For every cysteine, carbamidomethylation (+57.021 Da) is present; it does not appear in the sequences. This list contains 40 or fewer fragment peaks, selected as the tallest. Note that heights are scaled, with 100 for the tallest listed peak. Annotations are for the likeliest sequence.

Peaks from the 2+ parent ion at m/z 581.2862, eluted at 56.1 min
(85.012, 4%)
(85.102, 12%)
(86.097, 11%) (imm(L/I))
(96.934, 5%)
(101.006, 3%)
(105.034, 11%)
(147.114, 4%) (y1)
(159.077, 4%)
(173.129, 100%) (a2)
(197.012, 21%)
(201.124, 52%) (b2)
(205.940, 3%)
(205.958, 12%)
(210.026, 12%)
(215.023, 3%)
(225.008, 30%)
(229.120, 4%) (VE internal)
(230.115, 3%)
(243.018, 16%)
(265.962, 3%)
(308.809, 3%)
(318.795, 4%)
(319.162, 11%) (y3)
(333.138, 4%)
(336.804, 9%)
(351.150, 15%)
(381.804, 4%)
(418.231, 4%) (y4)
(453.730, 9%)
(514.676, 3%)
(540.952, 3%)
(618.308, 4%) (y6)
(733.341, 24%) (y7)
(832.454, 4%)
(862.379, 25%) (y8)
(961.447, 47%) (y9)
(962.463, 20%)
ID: SIVEDEAVGDK (confidence 99%)
Monoisotopic mass: 1160.5561 Da; Precursor mass error: +1.5 ppm; Backbone bonds with an ion: 7 of 10; Observed mass: 1160.558 Da

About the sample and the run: Species in the dataset: Leishmania tarentolae and Trypanosoma cruzi strain CL Brener. Proteolysis: trypsin. Source instrument: Q Exactive.